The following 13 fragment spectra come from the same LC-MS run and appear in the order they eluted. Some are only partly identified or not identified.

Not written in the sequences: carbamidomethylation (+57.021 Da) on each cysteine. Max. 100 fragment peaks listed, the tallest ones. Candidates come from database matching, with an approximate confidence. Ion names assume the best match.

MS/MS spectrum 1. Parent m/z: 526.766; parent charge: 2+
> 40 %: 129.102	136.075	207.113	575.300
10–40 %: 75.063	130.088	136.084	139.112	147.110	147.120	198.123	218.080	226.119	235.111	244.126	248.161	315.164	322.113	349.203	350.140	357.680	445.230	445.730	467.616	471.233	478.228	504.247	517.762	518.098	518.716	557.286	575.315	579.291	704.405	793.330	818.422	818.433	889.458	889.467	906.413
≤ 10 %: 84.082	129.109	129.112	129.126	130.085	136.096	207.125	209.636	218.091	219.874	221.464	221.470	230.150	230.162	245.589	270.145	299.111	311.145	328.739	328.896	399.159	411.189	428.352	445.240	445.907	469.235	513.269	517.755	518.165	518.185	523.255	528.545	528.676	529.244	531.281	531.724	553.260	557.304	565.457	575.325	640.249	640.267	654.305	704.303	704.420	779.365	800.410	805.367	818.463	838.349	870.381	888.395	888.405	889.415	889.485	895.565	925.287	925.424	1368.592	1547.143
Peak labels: 147.110 [y1], 248.161 [y2], 349.203 [y3], 575.300 [y5], 818.422 [y7], 889.458 [y8], 445.240 [y8^2], 235.111 [b2], 350.140 [b3], 478.228 [b4], 805.367 [b7], 906.413 [b8], 129.102 [y1-18], 130.085 [y1-17], 230.150 [y2-18], 557.286 [y5-18], 800.410 [y7-18], 888.405 [b8-18], 207.113 [a2], 517.762 [precursor-18^2], 315.164 [internal-ADK], 136.075 [imm(Y)], 889.415 [b8-18 isotope]
Proposed peptide: YADKPETTK 99%
Calculated mass: 1051.5186 Da
Matched intensity: 43%

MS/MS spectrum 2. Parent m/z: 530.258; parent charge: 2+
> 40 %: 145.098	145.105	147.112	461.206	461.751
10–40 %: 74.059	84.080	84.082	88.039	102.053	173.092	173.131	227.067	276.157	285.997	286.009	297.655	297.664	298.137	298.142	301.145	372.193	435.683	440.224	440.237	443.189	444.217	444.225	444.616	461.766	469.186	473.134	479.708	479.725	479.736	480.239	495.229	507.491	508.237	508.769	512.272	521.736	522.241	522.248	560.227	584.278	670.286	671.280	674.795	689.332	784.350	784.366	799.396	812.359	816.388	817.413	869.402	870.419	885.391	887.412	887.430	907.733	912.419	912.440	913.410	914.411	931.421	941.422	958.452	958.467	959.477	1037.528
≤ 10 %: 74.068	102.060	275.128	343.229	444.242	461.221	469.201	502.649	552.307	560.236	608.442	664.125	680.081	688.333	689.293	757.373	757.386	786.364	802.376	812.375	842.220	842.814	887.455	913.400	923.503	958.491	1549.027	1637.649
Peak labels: 147.112 [y1], 298.137 [y2], 461.206 [y3], 688.333 [y5], 816.388 [y6], 887.430 [y7], 444.217 [y7^2], 958.467 [y8], 479.736 [y8^2], 173.092 [b2], 372.193 [b4], 913.400 [b8], 443.189 [y3-18], 869.402 [y7-18], 941.422 [y8-17], 469.201 [b5-17], 74.059 [a1], 145.098 [a2], 521.736 [precursor-17^2], 84.080 [imm(K-17)], 480.239 [y8^2 isotope], 522.241 [precursor-17^2 isotope]
Proposed peptide: TAAQNLYEK, carrying a sodium ion in place of a proton (+21.982 Da) at an undetermined site 90%

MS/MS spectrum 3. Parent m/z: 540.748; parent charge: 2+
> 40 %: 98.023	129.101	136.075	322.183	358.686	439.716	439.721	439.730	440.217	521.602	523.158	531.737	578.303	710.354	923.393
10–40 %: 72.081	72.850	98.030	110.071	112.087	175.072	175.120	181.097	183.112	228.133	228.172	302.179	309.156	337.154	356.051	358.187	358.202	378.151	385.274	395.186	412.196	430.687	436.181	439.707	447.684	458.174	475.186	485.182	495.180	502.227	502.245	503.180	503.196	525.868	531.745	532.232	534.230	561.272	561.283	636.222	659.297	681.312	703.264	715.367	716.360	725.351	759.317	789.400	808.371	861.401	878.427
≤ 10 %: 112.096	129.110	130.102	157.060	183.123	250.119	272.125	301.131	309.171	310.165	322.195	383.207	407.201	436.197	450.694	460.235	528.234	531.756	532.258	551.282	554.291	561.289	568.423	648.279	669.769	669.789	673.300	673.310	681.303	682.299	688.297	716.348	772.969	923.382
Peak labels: 175.120 [y1], 322.183 [y2], 578.303 [y4], 715.367 [y5], 358.187 [y5^2], 878.427 [y6], 439.716 [y6^2], 503.196 [b4], 759.317 [b6], 561.283 [y4-17], 861.401 [y6-17], 485.182 [b4-18], 175.072 [a2], 531.737 [precursor-18^2], 532.232 [precursor-17^2], 110.071 [imm(H)], 112.087 [imm(R-17)], 136.075 [imm(Y)]
Proposed peptide: SDYHQQFR 95%
Calculated mass: 1079.4785 Da
Matched intensity: 28%

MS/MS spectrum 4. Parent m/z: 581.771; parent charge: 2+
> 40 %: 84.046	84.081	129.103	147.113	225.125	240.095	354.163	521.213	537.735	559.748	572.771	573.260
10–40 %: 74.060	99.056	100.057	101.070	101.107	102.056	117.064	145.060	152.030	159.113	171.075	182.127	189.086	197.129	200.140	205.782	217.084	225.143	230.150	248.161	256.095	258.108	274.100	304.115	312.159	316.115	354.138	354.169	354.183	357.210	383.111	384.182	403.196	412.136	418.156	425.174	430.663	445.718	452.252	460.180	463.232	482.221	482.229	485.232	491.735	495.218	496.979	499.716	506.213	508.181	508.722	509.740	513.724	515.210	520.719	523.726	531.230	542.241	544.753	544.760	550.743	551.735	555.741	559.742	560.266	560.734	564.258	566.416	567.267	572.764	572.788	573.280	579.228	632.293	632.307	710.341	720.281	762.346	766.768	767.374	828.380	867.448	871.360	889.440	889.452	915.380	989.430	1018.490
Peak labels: none
Proposed peptide: no peptide assigned

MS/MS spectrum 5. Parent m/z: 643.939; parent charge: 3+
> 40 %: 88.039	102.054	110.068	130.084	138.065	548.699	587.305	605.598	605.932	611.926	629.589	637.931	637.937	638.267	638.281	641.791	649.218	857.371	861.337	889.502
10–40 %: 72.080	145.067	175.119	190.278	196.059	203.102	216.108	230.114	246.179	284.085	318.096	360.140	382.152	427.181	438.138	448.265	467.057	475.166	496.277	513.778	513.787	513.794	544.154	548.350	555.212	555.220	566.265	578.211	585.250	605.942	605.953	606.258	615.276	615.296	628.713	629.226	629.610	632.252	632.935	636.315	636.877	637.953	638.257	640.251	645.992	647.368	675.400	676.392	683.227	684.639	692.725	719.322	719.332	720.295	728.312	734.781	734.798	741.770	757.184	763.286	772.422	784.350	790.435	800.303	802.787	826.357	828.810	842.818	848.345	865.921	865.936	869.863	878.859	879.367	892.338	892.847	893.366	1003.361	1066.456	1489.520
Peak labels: 246.179 [y2], 675.400 [y6], 790.435 [y7], 889.502 [y8], 513.778 [y9^2], 587.305 [y10^2], 728.312 [y12^2], 857.371 [y14^2], 605.598 [y15^3], 475.166 [b4], 757.184 [b6], 741.770 [b12^2], 842.818 [b14^2], 892.338 [b15^2], 130.084 [y1-17], 772.422 [y7-18], 636.315 [y11-17^2], 719.322 [y12-18^2], 848.345 [y14-18^2], 683.227 [b11-18^2], 88.039 [a1], 637.937 [precursor-18^3], 638.267 [precursor-17^3], 360.140 [internal-TEE], 72.080 [imm(V)], 102.054 [imm(E)], 110.068 [imm(H)], 605.932 [y15^3 isotope], 892.847 [b15^2 isotope]
Proposed peptide: DTEEEDFHVDQVTTVK with a calcium ion in place of two protons (+37.947 Da); the site is not settled 90%

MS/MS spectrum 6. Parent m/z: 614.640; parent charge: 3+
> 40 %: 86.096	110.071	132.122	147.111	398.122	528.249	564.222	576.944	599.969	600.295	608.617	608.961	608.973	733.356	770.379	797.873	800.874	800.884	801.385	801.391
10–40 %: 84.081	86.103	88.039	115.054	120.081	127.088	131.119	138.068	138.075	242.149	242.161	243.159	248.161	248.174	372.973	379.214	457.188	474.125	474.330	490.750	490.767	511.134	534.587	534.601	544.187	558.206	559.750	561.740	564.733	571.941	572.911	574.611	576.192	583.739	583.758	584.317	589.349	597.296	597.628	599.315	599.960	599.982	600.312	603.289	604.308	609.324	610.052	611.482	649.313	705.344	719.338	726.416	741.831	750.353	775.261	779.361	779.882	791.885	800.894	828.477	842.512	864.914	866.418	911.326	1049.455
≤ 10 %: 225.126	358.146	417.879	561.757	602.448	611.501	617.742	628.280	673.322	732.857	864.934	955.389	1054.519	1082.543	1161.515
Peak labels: 147.111 [y1], 248.161 [y2], 474.330 [y4], 589.349 [y5], 726.416 [y6], 800.884 [y13^2], 864.914 [y14^2], 576.944 [y14^3], 242.149 [b2], 379.214 [b3], 797.873 [b13^2], 791.885 [y13-18^2], 225.126 [b2-17], 608.961 [precursor-17^3], 84.081 [imm(K-17)], 86.096 [imm(L/I)], 88.039 [imm(D)], 110.071 [imm(H)], 801.385 [y13^2 isotope], 801.391 [y13^2 isotope]
Proposed peptide: LQHLENELTHDIITK + a calcium ion in place of two protons (+37.947 Da) (site open) 90%

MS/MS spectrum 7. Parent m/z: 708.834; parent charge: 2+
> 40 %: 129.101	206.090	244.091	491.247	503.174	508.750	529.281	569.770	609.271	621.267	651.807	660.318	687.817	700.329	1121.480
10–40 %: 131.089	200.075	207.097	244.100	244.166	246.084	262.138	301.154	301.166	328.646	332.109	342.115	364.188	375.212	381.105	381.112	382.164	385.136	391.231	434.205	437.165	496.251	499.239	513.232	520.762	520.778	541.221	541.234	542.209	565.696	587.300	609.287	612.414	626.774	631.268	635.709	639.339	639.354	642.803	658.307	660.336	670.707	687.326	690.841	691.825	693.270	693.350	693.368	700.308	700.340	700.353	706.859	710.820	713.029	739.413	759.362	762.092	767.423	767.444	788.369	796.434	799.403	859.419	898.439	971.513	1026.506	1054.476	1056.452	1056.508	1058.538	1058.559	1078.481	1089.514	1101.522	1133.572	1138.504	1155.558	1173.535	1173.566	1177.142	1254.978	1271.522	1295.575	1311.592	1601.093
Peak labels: none
Proposed peptide: not identified

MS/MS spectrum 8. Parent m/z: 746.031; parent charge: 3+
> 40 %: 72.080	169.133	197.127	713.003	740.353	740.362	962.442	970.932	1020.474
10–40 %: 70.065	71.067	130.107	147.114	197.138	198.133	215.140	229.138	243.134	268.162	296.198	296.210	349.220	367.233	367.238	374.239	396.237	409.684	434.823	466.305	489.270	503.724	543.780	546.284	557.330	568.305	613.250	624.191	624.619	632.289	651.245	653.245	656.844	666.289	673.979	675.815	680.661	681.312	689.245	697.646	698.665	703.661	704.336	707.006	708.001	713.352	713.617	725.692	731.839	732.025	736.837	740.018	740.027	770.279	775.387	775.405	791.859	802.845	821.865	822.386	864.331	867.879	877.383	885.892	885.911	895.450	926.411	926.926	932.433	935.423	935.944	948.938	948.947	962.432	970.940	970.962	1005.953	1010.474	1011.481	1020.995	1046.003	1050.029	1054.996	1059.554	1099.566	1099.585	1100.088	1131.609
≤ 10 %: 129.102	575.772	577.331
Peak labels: 147.114 [y1], 374.239 [y4], 489.270 [y5], 546.284 [y6], 775.387 [y8], 821.865 [y16^2], 885.892 [y17^2], 935.423 [y18^2], 970.940 [y19^2], 1020.474 [y20^2], 713.003 [y21^3], 197.127 [b2], 296.198 [b3], 367.233 [b4], 466.305 [b5], 129.102 [y1-18], 543.780 [y11-17^2], 877.383 [y17-17^2], 926.411 [y18-18^2], 926.926 [y18-17^2], 962.432 [y19-17^2], 1011.481 [y20-18^2], 349.220 [b4-18], 577.331 [b6-17], 169.133 [a2], 740.027 [precursor-18^3], 740.353 [precursor-17^3], 268.162 [internal-PVA], 70.065 [imm(P)], 72.080 [imm(V)]
Proposed peptide: VPVAVQGEDTVQSLTQGDGVAK plus a calcium ion in place of two protons (+37.947 Da), site not determined 40%

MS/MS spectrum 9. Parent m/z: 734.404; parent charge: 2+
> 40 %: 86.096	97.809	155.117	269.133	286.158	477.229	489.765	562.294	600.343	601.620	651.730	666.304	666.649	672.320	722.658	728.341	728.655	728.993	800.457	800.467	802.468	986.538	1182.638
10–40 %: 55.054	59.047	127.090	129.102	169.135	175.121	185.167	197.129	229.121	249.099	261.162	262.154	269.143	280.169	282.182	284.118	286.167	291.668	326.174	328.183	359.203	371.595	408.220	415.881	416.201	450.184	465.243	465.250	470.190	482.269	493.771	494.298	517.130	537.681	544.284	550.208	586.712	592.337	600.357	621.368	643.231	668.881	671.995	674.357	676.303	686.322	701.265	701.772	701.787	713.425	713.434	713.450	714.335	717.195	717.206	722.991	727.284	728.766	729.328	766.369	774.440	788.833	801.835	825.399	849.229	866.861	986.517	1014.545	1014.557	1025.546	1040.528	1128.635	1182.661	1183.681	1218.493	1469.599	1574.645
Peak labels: none
Proposed peptide: unidentified

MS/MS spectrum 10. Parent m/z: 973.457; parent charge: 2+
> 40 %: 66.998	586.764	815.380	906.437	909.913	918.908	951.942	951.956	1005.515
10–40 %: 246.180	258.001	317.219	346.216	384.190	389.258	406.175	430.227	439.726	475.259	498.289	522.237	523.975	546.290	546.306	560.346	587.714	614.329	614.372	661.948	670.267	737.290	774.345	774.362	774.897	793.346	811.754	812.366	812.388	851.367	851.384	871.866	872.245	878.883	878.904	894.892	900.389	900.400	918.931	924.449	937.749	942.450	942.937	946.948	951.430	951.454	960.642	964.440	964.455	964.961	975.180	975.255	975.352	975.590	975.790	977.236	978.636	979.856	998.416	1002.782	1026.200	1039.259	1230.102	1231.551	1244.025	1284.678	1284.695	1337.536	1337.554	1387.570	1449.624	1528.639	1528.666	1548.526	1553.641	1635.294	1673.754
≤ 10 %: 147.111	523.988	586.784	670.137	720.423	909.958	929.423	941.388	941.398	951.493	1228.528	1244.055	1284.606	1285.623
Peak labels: 147.111 [y1], 246.180 [y2], 317.219 [y3], 560.346 [y6], 1005.515 [y11], 774.345 [y15^2], 498.289 [b5], 812.366 [b7], 941.388 [b8], 998.416 [b9], 1228.528 [b11], 1528.639 [b15], 929.423 [y18-17^2], 964.455 [precursor-18^2], 964.961 [precursor-17^2]
Proposed peptide: AVLDVFEEGTEASAATAVK, carrying a calcium ion in place of two protons (+37.947 Da) at an undetermined site 40%

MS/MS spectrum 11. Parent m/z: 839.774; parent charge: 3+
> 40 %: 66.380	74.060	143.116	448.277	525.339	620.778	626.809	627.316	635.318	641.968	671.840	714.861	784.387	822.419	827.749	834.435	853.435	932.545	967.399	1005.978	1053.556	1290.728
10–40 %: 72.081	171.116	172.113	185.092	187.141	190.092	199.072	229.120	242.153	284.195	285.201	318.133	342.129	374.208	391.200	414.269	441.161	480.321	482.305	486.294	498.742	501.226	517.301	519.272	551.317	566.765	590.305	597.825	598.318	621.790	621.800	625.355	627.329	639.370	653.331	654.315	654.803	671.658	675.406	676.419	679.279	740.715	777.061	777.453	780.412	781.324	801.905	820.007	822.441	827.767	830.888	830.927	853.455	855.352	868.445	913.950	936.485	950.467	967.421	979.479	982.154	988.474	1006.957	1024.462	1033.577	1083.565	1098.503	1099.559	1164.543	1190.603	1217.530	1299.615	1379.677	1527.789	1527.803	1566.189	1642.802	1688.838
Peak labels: 74.060 [y1^2], 448.277 [y4], 675.406 [y6], 932.545 [y9], 1033.577 [y10], 517.301 [y10^2], 284.195 [b3], 525.339 [b5], 639.370 [b6], 1053.556 [b10], 1642.802 [b17], 801.905 [y17-18^2], 988.474 [y20-17^2], 936.485 [b9-18], 1379.677 [b14-18], 143.116 [a2], 72.081 [imm(V)]
Proposed peptide: AVLQLNEEGVDTAGSTGVTLNLTSK 70%

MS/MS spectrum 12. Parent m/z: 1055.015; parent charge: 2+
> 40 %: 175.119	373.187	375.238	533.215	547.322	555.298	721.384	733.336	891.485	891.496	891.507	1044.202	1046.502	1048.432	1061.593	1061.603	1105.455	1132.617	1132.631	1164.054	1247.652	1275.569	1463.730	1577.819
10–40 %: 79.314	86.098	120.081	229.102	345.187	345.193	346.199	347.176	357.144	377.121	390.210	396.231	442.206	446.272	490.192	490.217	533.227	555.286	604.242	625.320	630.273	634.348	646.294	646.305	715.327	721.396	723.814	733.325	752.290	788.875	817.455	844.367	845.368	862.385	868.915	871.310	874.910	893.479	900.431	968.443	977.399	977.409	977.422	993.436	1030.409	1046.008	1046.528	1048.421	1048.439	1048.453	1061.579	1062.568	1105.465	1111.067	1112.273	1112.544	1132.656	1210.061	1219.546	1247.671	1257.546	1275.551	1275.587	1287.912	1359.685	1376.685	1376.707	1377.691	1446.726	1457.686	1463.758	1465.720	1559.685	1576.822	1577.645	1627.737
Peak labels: 175.119 [y1], 375.238 [y3], 446.272 [y4], 547.322 [y5], 634.348 [y6], 721.384 [y7], 891.485 [y9], 1061.593 [y11], 1132.631 [y12], 1247.652 [y13], 1376.707 [y14], 1463.730 [y15], 1576.822 [y16], 868.915 [y17^2], 373.187 [b4], 533.215 [b5], 646.305 [b6], 733.336 [b7], 862.385 [b8], 977.399 [b9], 1048.439 [b10], 1105.465 [b11], 1275.569 [b13], 817.455 [y8-17], 1359.685 [y14-17], 1446.726 [y15-17], 715.327 [b7-18], 844.367 [b8-18], 1257.546 [b13-18], 1457.686 [b15-18], 345.193 [a4], 1046.008 [precursor-18^2], 1046.502 [precursor-17^2], 86.098 [imm(L/I)], 120.081 [imm(F)], 1577.819 [y16 isotope]
Proposed peptide: [Delta:H(2)C(2)]-AGAFCLSEDAGLGISSTASLR 65%

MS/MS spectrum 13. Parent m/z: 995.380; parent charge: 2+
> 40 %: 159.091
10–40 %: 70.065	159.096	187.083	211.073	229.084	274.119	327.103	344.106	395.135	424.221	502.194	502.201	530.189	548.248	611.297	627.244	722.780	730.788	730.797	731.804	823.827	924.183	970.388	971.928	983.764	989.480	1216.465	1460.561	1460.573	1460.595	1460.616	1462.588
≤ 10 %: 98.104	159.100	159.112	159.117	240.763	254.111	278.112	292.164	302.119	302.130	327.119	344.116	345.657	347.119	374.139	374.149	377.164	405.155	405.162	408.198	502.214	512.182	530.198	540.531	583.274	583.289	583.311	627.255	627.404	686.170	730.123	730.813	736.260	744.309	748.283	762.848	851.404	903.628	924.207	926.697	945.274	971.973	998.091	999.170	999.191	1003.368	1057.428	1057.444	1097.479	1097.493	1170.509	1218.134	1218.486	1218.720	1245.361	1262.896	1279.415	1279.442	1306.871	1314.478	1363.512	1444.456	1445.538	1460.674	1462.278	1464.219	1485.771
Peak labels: 424.221 [y3], 1216.465 [y9], 1363.512 [y10], 1460.573 [y11], 730.797 [y11^2], 823.827 [y12^2], 229.084 [b2], 344.106 [b3], 530.189 [b4], 627.244 [b5], 292.164 [y2-18], 211.073 [b2-18], 512.182 [b4-18], 1003.368 [b8-18], 502.194 [a4], 405.162 [internal-PFC], 736.260 [internal-PFCSDE], 70.065 [imm(P)], 159.091 [imm(W)]
Proposed peptide: [Delta:H(2)C(2)]-DSDWPFCSDEDWNYK 40%

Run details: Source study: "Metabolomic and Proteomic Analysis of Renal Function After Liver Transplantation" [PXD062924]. Organism of origin: Homo sapiens. Serum digested with EasyPep kit; pooled serum depleted of HSA/immunoglobulin; reversed-phase AdvanceBio peptide mapping column, 0.1% formic acid/acetonitrile 51 min gradient; Agilent Q-TOF 6546, positive ESI, iterative MS/MS on pooled sample. Sample conditions: run type: pooled QC; method: iterative MS/MS, 8 µl injection, HSA/immunoglobulin depleted. Proteins were digested with trypsin. Ions fragmented via CID.